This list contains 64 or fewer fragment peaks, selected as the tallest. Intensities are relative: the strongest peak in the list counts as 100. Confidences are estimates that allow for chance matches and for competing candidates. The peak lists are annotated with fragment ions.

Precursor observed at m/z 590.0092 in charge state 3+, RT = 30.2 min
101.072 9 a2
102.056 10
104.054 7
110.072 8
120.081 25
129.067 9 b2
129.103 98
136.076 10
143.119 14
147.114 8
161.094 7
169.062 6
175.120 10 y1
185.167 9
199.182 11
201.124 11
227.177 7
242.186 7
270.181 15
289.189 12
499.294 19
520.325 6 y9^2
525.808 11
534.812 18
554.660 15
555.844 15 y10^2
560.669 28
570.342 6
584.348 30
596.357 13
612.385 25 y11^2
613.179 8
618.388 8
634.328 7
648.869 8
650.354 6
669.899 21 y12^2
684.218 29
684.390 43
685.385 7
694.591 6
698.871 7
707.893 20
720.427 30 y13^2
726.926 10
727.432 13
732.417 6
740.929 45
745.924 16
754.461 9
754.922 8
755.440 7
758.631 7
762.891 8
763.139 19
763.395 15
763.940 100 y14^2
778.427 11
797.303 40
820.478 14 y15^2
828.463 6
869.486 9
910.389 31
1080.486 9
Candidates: {"GAISTDLAQSLPVLARR": "secure, 99%"}
PTMs: none; Theoretical neutral mass: 1767.0003 Da; Precursor error: +3.1 ppm; Cleavages seen: 8 of 16; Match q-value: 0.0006; Protein's organism: Acididesulfobacillus acetoxydans; Precursor neutral mass: 1767.006 Da

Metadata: Sample organism: Acididesulfobacillus acetoxydans. The sample: strain: DSM 29876; material: cells; medium: anoxic basal medium with glycerol and yeast extract; time: mid-exponential phase; treatment: sulfate as electron acceptor (20 mM sulfate). Proteins were proteolysed with trypsin. Instrument = Orbitrap Exploris 480; fragmentation = HCD.